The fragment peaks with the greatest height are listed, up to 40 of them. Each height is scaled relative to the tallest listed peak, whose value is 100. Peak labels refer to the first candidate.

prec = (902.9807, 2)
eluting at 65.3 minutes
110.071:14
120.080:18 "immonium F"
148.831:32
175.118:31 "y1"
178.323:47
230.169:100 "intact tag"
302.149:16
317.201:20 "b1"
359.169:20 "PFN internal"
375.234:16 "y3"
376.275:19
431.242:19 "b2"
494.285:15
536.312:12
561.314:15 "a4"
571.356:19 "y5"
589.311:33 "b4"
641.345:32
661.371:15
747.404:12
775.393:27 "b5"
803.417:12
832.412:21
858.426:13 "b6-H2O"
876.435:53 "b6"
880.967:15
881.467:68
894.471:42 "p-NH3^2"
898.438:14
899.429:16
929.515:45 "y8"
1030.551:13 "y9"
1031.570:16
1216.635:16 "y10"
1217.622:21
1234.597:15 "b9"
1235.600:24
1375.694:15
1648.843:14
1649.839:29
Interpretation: (tmt)-SNGTWTPFNPVTVR
Confidence in the match: 0.99
Precursor mass error: -0.1 ppm
Cleavages seen: 8 of 13
Organism: Homo sapiens
Termini: one end was not made by the enzyme
Order taken from the database: G3-T4, P7-N9, P10-V11, T12-V13

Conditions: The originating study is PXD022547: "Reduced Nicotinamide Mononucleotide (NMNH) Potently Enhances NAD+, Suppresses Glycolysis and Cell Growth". Sampled organism(s): Homo sapiens. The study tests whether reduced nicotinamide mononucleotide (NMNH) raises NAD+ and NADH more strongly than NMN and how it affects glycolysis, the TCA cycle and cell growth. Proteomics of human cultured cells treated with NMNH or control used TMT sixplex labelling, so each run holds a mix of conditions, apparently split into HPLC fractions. Conditions of this sample: material: cultured cells. Digestion: trypsin. Which instrument and fragmentation? Orbitrap Fusion Lumos and HCD.